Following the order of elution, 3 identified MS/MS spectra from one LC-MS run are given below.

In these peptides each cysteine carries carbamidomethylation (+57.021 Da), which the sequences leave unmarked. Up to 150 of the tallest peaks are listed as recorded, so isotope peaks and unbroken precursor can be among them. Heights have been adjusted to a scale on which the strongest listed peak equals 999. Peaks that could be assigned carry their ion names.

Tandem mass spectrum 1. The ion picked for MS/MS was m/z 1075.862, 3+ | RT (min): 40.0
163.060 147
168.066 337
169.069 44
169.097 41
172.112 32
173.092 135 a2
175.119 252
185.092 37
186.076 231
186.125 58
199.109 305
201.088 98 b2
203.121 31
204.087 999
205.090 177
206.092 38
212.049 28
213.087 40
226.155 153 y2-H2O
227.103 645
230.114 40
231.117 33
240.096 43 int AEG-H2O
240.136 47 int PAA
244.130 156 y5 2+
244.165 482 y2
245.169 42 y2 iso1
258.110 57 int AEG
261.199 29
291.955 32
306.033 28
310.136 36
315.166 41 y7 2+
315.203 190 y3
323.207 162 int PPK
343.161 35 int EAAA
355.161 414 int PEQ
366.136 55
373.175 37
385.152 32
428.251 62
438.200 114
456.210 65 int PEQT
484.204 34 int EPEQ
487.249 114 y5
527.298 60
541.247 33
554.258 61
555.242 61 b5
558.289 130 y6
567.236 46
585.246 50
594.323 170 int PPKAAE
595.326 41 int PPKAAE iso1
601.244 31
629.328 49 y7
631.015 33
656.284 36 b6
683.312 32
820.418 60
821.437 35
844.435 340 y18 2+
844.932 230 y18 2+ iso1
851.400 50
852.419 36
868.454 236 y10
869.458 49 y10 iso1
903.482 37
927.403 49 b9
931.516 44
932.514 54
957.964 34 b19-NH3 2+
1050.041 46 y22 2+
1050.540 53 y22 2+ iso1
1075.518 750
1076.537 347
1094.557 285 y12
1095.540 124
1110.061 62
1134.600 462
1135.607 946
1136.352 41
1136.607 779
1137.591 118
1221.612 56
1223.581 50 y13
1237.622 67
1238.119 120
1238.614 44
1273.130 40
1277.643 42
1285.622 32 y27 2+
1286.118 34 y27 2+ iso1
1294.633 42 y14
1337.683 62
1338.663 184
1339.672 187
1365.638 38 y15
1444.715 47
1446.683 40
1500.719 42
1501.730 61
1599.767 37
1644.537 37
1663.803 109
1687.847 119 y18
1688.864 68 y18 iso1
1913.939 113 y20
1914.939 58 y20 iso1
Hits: {"AEPEQTEAAAEGKPEPPKAAEPEPAAAAGDAPK": "99%"}

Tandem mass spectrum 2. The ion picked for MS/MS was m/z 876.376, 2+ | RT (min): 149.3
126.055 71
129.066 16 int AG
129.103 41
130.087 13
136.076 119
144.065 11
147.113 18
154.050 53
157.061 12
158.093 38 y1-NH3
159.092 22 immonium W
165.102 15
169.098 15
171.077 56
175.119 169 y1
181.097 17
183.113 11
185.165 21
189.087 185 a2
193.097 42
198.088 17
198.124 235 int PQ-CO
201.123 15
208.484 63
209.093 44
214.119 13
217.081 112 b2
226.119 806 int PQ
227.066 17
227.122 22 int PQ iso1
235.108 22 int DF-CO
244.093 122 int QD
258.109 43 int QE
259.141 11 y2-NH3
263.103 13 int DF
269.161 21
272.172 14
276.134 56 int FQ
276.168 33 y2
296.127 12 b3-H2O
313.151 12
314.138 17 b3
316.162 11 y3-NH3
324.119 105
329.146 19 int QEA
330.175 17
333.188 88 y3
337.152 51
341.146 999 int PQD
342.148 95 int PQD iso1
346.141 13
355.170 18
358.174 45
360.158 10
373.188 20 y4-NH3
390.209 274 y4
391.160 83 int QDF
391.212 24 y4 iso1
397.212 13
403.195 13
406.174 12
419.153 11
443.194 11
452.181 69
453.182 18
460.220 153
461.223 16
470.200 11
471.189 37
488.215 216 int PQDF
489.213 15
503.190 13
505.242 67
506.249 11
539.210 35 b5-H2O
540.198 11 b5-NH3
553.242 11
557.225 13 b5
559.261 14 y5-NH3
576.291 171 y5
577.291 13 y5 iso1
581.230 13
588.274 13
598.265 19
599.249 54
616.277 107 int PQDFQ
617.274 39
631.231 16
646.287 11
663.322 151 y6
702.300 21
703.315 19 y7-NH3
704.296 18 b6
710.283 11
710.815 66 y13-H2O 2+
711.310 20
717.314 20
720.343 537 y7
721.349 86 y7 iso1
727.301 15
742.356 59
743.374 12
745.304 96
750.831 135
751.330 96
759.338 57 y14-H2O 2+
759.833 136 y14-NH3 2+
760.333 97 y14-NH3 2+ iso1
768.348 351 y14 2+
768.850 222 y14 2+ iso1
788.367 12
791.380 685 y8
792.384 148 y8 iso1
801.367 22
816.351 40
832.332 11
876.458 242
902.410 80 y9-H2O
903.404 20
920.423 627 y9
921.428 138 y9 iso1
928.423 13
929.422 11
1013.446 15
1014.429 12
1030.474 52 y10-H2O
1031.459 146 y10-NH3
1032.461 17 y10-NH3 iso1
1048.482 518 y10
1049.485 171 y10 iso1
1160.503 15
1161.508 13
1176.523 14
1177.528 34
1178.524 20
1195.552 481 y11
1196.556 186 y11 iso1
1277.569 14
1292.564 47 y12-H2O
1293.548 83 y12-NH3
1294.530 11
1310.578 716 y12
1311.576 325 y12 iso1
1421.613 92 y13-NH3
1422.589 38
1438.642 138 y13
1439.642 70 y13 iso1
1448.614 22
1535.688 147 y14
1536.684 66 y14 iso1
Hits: {"SEPQDFQEAGSWGGTR": "90%"}

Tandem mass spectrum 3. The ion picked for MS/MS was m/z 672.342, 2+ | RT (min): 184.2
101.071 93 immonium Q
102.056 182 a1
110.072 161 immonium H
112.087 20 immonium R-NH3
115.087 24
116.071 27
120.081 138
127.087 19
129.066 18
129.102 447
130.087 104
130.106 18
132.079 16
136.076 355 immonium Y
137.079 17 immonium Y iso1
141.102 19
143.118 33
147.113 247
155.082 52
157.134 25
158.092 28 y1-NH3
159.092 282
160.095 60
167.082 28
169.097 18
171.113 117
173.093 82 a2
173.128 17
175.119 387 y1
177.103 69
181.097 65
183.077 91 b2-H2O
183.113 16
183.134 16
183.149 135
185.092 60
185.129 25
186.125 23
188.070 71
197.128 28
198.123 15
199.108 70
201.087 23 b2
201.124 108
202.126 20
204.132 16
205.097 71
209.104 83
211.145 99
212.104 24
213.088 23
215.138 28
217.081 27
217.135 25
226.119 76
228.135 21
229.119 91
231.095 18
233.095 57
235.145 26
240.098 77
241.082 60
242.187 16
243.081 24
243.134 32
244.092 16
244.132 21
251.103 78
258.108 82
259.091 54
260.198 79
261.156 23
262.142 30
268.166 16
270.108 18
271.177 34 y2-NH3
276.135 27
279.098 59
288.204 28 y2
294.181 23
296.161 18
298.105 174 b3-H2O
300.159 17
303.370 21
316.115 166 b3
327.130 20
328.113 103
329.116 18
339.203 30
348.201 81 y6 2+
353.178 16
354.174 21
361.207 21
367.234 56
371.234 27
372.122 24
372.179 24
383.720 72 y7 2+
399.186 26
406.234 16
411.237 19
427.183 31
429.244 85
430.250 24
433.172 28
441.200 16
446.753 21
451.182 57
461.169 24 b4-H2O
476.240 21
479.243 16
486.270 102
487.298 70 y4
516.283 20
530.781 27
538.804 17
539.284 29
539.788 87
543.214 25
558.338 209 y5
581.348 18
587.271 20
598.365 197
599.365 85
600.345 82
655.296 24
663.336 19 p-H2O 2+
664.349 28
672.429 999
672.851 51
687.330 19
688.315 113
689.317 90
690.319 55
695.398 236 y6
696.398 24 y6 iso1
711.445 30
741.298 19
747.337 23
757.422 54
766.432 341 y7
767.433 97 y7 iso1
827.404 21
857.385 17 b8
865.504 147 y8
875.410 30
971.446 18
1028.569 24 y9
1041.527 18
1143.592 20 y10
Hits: {"EADYVAHAAQLR": "99%"}

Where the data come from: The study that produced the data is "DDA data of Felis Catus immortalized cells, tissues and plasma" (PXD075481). Sample species: Felis catus. Protease for the digest: trypsin. Measured on Q Exactive HF (HCD).